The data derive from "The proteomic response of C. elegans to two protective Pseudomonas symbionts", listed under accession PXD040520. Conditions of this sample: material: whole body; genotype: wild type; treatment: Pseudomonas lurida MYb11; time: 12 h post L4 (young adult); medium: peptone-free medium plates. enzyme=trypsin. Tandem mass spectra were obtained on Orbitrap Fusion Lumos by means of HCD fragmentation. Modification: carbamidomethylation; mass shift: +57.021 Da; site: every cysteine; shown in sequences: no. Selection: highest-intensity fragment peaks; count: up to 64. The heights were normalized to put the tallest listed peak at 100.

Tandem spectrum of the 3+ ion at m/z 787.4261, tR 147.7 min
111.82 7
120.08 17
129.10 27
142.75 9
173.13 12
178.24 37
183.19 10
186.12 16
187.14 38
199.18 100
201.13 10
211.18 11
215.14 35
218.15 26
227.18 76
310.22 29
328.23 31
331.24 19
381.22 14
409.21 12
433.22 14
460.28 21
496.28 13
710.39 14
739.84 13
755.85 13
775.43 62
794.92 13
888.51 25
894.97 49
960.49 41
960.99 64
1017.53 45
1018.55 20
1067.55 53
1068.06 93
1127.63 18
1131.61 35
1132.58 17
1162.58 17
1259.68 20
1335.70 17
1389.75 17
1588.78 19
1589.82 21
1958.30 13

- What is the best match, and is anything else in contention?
  LLTLMSLAEEKNEISLDELAK
Est. probability: 99%

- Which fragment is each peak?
  129.10 y1-H2O+
187.14 int LT-CO
199.18 a2+
201.13 y2-NH3+
215.14 int LT
218.15 y2+
227.18 b2+
310.22 b3-H2O+
328.23 b3+
331.24 y3+
460.28 y4+
775.43 y7+
794.92 y14++
888.51 y8+
894.97 y16++
960.49 y17++
960.99 y17++ isotope
1017.53 y9+
1067.55 y19++
1068.06 y19++ isotope
1131.61 y10+
1259.68 y11+

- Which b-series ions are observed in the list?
  b2 and b3.

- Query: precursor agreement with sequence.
  Theoretical m/z 787.4258; mass error +0.4 ppm.

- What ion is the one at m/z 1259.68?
  The ion y11+ gives the peak at m/z 1259.68; it corresponds to the last 11 residues (KNEISLDELAK), charge 1+.